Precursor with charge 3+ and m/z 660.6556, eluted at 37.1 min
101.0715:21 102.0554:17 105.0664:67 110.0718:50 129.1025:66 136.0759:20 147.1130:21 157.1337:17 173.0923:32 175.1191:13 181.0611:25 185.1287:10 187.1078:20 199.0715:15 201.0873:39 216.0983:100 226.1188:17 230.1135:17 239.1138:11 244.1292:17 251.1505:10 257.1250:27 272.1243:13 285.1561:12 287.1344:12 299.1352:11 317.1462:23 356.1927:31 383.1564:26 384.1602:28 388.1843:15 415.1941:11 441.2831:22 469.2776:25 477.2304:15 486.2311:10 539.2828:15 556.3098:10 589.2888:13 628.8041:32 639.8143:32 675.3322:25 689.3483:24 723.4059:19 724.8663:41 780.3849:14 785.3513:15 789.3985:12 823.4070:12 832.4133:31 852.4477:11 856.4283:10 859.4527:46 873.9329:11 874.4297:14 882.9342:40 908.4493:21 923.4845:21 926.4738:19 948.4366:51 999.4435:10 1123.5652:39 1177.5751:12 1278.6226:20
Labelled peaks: [(257.13, "y2 +HT"), (415.19, "y4 +GT"), (486.23, "y5 +A"), (926.47, "y9"), (1177.58, "y12 +GGH"), (589.29, "y12++"), (1278.62, "y13 +T"), (639.81, "y13++"), (689.35, "y14++ +V"), (724.87, "y15++ +A"), (832.41, "y17++ +SQ"), (882.93, "y18++ +T"), (216.10, "b2 +SQ"), (317.15, "b3 +T"), (102.06, "y1-H2O"), (239.11, "y2-H2O"), (780.38, "y16-NH3++"), (823.41, "y17-H2O++"), (873.93, "y18-H2O++"), (874.43, "y18-NH3++"), (199.07, "b2-NH3"), (299.14, "b3-H2O"), (675.33, "b14-NH3++"), (230.11, "int QT"), (287.13, "int SQA"), (388.18, "int TSQA"), (101.07, "imm Q"), (110.07, "imm H")]
Match: SQTSQAVTGGHAQIQAGTHT
ID confidence: 99%
PTMs: none
Error: -0.4 ppm
Matched intensity: 43%
Cleavages seen: 10 of 19
From protein: Cornulin (CRNN, Q9UBG3)
Position in protein: 276-295
Species: Homo sapiens
Residues the ladder does not order: S1-Q2, S4-Q5, G9-H11, A12-Q15, G17-T18, H19-T20

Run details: Sampled organism(s): Homo sapiens. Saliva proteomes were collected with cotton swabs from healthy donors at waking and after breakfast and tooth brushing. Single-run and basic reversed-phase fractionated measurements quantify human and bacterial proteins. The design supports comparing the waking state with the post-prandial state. Ion dissociation was performed by HCD.